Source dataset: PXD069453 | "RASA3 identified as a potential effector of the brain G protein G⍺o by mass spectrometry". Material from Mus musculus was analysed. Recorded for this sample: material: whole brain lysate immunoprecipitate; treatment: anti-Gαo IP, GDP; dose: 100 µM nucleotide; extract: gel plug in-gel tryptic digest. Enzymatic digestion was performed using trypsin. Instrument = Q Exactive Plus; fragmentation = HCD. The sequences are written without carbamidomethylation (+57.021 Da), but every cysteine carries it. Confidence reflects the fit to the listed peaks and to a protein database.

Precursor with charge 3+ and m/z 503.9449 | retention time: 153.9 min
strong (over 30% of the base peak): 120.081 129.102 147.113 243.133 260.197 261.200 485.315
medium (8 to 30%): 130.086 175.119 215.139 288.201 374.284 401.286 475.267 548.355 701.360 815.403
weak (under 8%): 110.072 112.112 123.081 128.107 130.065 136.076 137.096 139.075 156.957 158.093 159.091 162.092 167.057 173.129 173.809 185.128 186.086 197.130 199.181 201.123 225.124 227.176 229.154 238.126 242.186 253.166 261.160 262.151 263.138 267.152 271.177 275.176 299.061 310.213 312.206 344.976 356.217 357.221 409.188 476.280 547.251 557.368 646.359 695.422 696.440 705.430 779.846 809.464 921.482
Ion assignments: imm. F = 120.08, a1 = 128.11, imm. Y = 136.08, y1-NH3 = 158.09, y1 = 175.12, y2-NH3 = 271.18, y2 = 288.20, y3 = 401.29, internal-NFF = 409.19, b3 = 475.27, y4 = 548.36, y5 = 695.42, b5 = 701.36, y6 = 809.46, b6 = 815.40, y7-NH3 = 921.48
Putative peptide: [Acetyl]-IRYPENFFLLR
Estimated confidence: 0.60